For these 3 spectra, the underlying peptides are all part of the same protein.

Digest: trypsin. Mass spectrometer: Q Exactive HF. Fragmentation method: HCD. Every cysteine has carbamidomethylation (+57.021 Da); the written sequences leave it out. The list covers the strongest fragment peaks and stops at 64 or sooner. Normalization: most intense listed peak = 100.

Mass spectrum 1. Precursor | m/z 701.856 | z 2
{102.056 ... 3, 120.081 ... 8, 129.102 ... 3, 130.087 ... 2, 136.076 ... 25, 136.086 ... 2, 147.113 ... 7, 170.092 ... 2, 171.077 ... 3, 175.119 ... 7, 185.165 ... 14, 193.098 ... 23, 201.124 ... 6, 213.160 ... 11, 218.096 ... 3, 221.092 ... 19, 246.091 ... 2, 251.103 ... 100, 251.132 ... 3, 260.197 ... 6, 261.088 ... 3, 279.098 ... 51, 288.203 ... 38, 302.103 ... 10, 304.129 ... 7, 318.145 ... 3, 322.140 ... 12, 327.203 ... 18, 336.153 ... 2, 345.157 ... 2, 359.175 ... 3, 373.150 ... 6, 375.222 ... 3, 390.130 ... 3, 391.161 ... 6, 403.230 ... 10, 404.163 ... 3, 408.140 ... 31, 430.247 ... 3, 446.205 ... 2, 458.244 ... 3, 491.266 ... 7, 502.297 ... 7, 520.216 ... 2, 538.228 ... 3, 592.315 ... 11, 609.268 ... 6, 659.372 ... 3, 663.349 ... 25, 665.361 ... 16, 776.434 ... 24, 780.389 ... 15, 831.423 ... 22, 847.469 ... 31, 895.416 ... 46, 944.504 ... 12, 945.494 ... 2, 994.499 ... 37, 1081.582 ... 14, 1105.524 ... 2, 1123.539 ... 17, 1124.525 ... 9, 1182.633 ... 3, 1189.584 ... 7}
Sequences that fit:
1. GYTSFAIATCAIK (0.99)
Explained peaks: y1 at 147.113 | y2 at 260.197 | y4 at 491.266 | y5 at 592.315 | y6 at 663.349 | y7 at 776.434 | y8 at 847.469 | y10 at 1081.582 | y11 at 1182.633 | b2 at 221.092 | b3 at 322.140 | y1-H2O at 129.102 | y1-NH3 at 130.087 | b3-H2O at 304.129 | b4-H2O at 391.161 | b5-H2O at 538.228 | b6-H2O at 609.268 | a2 at 193.098 | internal-TSF-H2O at 318.145 | internal-TSF at 336.153 | internal-ATCA at 404.163 | internal-IATC at 446.205 | imm. F at 120.081 | imm. Y at 136.076
Probably mixed in: DYEVDDYVDLR, charge 2, m/z 701.31; its peaks: y1 at 175.119 | b2 at 279.098 | y2 at 288.203 | y3 at 403.230 | b3 at 408.140 | y4 at 502.297 | y5 at 665.361 | y6 at 780.389 | y7 at 895.416

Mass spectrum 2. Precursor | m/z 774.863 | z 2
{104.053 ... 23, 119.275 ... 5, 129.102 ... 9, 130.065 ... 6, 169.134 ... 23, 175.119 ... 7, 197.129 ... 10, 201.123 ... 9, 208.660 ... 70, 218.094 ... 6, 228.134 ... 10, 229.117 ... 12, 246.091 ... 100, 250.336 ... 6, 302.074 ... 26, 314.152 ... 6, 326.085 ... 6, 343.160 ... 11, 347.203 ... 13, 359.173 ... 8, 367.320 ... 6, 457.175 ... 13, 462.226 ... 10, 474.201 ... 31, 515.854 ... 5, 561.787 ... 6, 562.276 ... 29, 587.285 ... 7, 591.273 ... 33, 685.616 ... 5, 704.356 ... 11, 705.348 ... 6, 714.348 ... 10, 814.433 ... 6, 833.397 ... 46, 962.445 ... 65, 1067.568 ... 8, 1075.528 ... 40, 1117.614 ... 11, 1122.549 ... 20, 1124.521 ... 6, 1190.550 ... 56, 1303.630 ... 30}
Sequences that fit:
1. MNLDLEELEDTAR (0.99)
Explained peaks: y1 at 175.119 | y3 at 347.203 | y4 at 462.226 | y5 at 591.273 | y6 at 704.356 | y7 at 833.397 | y8 at 962.445 | y9 at 1075.528 | y10 at 1190.550 | y11 at 1303.630 | b2 at 246.091 | b3 at 359.173 | b4 at 474.201 | b5 at 587.285 | b4-NH3 at 457.175 | a2 at 218.094 | internal-LD-CO at 201.123 | internal-NL at 228.134 | internal-LD at 229.117 | internal-NLD at 343.160 | imm. M at 104.053

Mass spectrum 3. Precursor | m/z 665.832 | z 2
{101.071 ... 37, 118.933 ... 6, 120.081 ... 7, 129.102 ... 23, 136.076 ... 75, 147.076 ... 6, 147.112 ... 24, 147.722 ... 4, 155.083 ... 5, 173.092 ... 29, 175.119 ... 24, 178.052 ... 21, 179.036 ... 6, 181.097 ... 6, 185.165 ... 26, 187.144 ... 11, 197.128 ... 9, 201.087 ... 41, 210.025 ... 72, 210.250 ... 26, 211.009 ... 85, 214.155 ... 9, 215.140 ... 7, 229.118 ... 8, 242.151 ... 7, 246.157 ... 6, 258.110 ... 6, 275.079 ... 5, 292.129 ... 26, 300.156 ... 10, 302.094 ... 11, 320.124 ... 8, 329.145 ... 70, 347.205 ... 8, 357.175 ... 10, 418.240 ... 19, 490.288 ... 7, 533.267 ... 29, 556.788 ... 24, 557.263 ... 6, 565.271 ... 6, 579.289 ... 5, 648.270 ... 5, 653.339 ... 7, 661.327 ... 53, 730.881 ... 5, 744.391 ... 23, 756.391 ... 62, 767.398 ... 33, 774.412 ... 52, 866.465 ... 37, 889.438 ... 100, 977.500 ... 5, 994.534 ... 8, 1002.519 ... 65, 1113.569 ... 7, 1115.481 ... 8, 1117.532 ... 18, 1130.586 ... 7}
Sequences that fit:
1. AEQLDLQDATAR (0.99)
Explained peaks: y1 at 175.119 | y2 at 246.157 | y3 at 347.205 | y4 at 418.240 | y5 at 533.267 | y6 at 661.327 | y7 at 774.412 | y8 at 889.438 | y9 at 1002.519 | y10 at 1130.586 | b2 at 201.087 | b3 at 329.145 | b5 at 557.263 | y7-H2O at 756.391 | y10-NH3 at 1113.569 | y10-H2O 2+ at 556.788 | a2 at 173.092 | internal-QL-CO at 214.155 | internal-LD at 229.118 | internal-QL at 242.151 | internal-EQ at 258.110 | internal-QLD at 357.175 | imm. Q at 101.071

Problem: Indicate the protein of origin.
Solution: L-lactate dehydrogenase (BSQ49_00225, A0A3S6QR08, Liquorilactobacillus hordei).

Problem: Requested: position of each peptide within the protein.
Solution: AEQLDLQDATAR (42-53), MNLDLEELEDTAR (203-215), GYTSFAIATCAIK (226-238).

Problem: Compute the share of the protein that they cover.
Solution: The covered part amounts to 38 of 305 residues (12%).